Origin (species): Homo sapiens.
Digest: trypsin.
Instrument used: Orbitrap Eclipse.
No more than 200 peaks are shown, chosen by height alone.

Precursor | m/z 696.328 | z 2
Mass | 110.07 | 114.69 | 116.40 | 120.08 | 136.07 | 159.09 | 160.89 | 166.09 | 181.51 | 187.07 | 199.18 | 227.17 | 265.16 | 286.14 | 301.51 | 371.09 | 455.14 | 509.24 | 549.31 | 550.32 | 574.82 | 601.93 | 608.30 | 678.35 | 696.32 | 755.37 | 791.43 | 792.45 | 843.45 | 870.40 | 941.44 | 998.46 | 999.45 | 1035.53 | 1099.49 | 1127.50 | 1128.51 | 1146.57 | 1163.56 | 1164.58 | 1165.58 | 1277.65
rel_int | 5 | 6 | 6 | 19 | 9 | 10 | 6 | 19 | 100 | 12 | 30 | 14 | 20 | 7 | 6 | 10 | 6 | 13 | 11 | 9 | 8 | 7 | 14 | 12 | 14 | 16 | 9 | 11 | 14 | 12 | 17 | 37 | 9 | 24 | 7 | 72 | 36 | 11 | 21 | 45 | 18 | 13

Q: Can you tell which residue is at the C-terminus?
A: F, phenylalanine.

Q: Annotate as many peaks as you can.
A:
mz,ion
110.07,Imm-H
120.08,Imm-F
166.09,y1+
265.16,y2+
286.14,int(GEV)
509.24,b4+
608.30,b5+
755.37,b6+
870.40,b7+
941.44,b8+
998.46,b9+
1127.50,b10+
1128.51,b10+ isotope

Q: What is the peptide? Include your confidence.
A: LEHEVFDAGEVF (high)

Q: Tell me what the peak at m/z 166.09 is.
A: mz=166.09; ion=y1+; description=the last residue (F), charge 1+

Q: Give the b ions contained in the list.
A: b4, b5, b6, b7, b8, b9 and b10.

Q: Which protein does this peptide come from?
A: Tubulin--tyrosine ligase-like protein 12 (TTLL12, Q14166), residues 56 to 67.

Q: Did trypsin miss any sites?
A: There are none.